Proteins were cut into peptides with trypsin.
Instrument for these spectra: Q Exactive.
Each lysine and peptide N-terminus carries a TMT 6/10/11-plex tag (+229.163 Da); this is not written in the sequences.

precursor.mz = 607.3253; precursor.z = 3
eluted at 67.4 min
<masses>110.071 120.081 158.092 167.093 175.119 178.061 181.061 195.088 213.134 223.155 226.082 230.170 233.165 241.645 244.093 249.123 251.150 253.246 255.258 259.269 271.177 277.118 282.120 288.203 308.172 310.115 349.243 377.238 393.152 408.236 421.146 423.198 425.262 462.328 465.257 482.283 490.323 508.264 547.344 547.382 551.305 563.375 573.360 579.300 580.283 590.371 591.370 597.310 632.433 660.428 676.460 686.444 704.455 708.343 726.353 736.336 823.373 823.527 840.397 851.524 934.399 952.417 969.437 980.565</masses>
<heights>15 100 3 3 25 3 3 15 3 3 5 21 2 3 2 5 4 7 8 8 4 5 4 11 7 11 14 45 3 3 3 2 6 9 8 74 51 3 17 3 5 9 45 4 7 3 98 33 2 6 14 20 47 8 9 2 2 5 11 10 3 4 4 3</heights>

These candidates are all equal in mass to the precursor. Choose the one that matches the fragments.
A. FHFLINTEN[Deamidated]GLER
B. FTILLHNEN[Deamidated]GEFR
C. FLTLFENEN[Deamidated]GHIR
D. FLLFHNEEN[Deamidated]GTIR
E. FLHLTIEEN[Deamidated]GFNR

The answer is FLTLFENEN[Deamidated]GHIR, option C. For the b and y ions, the match counts are 2 for A, 4 for B, 16 for C, 4 for D and 3 for E.

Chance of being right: 99%
What each peak is:
mz,ion
110.071,immonium H
120.081,immonium F
158.092,y1-NH3
167.093,int. GH-CO
175.119,y1
195.088,int. GH
213.134,y3^2
223.155,int. HI-CO
226.082,int. EN-H2O
230.170,tag ion
241.645,y4^2
244.093,int. EN
249.123,int. FE-CO
251.150,int. HI
271.177,y2-NH3
277.118,int. FE
288.203,y2
308.172,int. GHI
310.115,int. N[Deamidated]GH
349.243,a1
377.238,b1
408.236,y3-NH3
423.198,int. N[Deamidated]GHI
425.262,y3
462.328,a2
465.257,y4-NH3
482.283,y4
490.323,b2
563.375,a3
573.360,b3-H2O
580.283,y5-NH3
591.370,b3
597.310,y5
676.460,a4
686.444,b4-H2O
704.455,b4
708.343,y6-H2O
726.353,y6
823.373,y7-NH3
823.527,a5
840.397,y7
851.524,b5
952.417,y8-NH3
969.437,y8
980.565,b6